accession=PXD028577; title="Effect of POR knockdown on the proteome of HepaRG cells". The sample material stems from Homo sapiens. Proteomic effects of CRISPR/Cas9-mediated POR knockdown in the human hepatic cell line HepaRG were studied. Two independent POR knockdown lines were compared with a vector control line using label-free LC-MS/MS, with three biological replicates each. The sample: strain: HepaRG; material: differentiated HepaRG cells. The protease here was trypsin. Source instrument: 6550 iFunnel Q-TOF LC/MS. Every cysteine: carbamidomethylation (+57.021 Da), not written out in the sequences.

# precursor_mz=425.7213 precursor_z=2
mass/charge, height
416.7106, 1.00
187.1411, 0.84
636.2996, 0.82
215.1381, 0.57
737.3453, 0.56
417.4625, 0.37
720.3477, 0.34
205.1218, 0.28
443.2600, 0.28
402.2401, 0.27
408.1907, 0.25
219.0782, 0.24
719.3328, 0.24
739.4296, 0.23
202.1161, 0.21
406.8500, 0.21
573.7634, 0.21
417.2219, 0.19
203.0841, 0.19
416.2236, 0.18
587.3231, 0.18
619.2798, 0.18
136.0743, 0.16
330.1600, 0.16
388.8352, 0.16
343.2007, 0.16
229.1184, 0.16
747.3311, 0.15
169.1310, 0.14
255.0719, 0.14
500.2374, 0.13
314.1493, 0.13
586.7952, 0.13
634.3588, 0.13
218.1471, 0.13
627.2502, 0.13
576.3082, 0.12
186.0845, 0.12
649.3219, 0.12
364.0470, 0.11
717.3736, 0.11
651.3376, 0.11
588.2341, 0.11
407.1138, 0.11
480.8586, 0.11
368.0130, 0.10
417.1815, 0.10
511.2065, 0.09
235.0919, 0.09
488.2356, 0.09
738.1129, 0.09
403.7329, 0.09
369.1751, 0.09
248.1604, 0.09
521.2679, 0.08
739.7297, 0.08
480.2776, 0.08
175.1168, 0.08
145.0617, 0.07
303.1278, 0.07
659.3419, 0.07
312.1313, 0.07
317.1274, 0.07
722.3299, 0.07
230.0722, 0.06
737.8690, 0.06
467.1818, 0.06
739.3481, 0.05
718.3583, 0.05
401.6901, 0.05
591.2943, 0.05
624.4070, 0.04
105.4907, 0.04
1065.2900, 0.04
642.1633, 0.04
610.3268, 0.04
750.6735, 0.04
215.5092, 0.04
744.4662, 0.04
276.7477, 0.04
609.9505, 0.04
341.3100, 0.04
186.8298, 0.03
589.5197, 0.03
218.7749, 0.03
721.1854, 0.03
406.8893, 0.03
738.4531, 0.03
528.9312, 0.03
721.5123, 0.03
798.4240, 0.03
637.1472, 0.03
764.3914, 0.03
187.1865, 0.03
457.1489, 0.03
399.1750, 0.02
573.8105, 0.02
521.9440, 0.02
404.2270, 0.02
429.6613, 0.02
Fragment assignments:
- y2 +TK, 248.16
- y3 +C, 408.19
- y4 +L, 521.27
- y5 +D, 636.30
- y6 +T, 737.35
- y6++, 369.18
- b2 +LT, 215.14
- b3 +D, 330.16
- y5-NH3, 619.28
- y6-H2O, 719.33
- a2, 187.14
- p-H2O++, 416.71
ID: LTDLCTK
Conf.: 0.95
Molecular formula: C35H63N9O13S | Precursor mass error: +1.7 ppm | Share of listed intensity explained: 36% | Backbone bonds with an ion: 5 of 6 | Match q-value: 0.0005 | Protein's organism: Homo sapiens | Observed mass: 849.428 Da | Order not fixed by the main ion series: T6-K7